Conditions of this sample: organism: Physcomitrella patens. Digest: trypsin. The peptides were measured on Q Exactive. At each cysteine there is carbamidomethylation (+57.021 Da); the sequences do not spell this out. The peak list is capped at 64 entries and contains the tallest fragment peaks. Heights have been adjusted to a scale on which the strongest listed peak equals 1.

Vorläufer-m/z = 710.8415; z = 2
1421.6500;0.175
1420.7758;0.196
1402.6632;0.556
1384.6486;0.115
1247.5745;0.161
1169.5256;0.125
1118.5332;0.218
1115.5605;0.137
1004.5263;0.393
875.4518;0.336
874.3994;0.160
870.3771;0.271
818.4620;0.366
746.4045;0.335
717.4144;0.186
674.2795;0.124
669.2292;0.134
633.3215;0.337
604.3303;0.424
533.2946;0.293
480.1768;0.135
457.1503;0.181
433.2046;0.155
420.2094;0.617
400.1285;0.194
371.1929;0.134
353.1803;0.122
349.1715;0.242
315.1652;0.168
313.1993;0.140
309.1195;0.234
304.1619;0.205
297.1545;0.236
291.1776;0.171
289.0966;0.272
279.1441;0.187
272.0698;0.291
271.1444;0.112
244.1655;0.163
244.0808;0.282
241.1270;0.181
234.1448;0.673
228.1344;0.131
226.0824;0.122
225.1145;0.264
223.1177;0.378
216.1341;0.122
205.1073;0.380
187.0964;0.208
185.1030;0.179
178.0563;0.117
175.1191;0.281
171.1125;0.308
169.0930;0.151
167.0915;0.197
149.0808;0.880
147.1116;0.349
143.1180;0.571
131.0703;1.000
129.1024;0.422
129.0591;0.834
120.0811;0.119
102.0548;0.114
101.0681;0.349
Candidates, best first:
1. QCQGETLAIADSK | 99%
Mods: only the fixed ones; Molecular formula: C57H97N17O23S; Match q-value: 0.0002; Protein match: Nop domain-containing protein (LOC112278844, A9RQH7); Measured neutral mass: 1419.668 Da; Residues the ladder does not order: Q1-C2, G4-E5
Fragment matches:
1421.6500;0.175 unknown
1420.7758;0.196 unknown
1402.6632;0.556 unknown
1384.6486;0.115 unknown
1247.5745;0.161 unknown
1169.5256;0.125 b11-H2O
1118.5332;0.218 unknown
1115.5605;0.137 y11-NH3
1004.5263;0.393 y10
875.4518;0.336 unknown
874.3994;0.160 unknown
870.3771;0.271 b8-H2O
818.4620;0.366 y8
746.4045;0.335 unknown
717.4144;0.186 y7
674.2795;0.124 unknown
669.2292;0.134 unknown
633.3215;0.337 unknown
604.3303;0.424 y6
533.2946;0.293 y5
480.1768;0.135 unknown
457.1503;0.181 b4-NH3
433.2046;0.155 unknown
420.2094;0.617 y4
400.1285;0.194 b3-NH3
371.1929;0.134 int. AIAD
353.1803;0.122 unknown
349.1715;0.242 y3
315.1652;0.168 unknown
313.1993;0.140 unknown
309.1195;0.234 unknown
304.1619;0.205 unknown
297.1545;0.236 unknown
291.1776;0.171 unknown
289.0966;0.272 b2
279.1441;0.187 unknown
272.0698;0.291 b2-NH3
271.1444;0.112 unknown
244.1655;0.163 unknown
244.0808;0.282 unknown
241.1270;0.181 unknown
234.1448;0.673 y2
228.1344;0.131 unknown
226.0824;0.122 unknown
225.1145;0.264 unknown
223.1177;0.378 unknown
216.1341;0.122 y2-H2O
205.1073;0.380 unknown
187.0964;0.208 unknown
185.1030;0.179 unknown
178.0563;0.117 unknown
175.1191;0.281 unknown
171.1125;0.308 unknown
169.0930;0.151 unknown
167.0915;0.197 unknown
149.0808;0.880 unknown
147.1116;0.349 y1
143.1180;0.571 unknown
131.0703;1.000 unknown
129.1024;0.422 y1-H2O
129.0591;0.834 unknown
120.0811;0.119 unknown
102.0548;0.114 imm. E
101.0681;0.349 unknown
Likely also present: AVENEELTVEER (2+), giving b2 171.1125, y1 175.1191, y2 304.1619, y3 433.2046, y5 633.3215, y6 746.4045, y7 875.4518, y9 1118.5332, y10 1247.5745